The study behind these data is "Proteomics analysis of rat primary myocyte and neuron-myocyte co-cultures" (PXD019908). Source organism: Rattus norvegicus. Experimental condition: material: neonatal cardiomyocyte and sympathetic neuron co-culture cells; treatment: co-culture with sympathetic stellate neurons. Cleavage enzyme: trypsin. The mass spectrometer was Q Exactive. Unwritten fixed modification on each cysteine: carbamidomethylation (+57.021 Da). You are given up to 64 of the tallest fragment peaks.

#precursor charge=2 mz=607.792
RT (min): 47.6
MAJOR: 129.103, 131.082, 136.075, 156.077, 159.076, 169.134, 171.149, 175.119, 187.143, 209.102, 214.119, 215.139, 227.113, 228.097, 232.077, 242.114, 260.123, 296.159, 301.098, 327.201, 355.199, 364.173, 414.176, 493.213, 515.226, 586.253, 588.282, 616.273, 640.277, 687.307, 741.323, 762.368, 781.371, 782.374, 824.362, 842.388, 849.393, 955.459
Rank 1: TGTITTFEHAH
Estimated probability: 99%
Modified residues: none | Chemical formula: C53H79N15O18 | Monoisotopic mass: 1213.5728 Da | Matched intensity: 64% | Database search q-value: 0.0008 | From protein: Elongation factor 2 (Eef2, P05197) | Protein's organism: Rattus norvegicus | Neutral mass: 1213.569 Da | Order not shown by the fragments: T1-G2
Matched peaks:
a2: 131.082
y1: 156.077
b2: 159.076
internal TI-CO: 187.143
y2-H2O: 209.102
internal TI: 215.139
y2: 227.113
b3-H2O: 242.114
b3: 260.123
b4-H2O: 355.199
y3: 364.173
internal FEH: 414.176
y4: 493.213
internal TFEH: 515.226
y5: 640.277
y6: 741.323
y7-H2O: 824.362
y7: 842.388
y8: 955.459